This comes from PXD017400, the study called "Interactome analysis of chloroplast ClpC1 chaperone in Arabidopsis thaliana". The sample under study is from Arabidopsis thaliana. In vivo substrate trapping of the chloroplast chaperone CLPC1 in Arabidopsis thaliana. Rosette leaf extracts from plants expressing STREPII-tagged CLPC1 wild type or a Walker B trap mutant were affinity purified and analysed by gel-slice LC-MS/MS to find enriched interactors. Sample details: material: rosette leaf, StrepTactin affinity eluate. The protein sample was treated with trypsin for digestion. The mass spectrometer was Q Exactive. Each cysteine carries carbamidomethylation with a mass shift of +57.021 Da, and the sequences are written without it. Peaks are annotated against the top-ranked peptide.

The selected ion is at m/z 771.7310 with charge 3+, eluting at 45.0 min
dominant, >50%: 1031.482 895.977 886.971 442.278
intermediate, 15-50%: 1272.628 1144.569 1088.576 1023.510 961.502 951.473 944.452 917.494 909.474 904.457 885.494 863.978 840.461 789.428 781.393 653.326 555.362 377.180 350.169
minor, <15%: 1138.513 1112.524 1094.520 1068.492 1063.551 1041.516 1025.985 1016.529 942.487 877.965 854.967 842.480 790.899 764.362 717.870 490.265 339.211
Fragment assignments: 442.28 [y4] | 555.36 [y5] | 789.43 [y7] | 1041.52 [y9] | 1112.52 [y10] | 350.17 [b3] | 1088.58 [b10] | 1094.52 [y10-H2O] | 909.47 [y17-NH3(2+)]
Plausible peptides:
* SVYEPLQTGLIAIDSM(ox)IPIGR, carrying an aluminium ion in place of three protons (+23.958 Da) at an undetermined site: 40%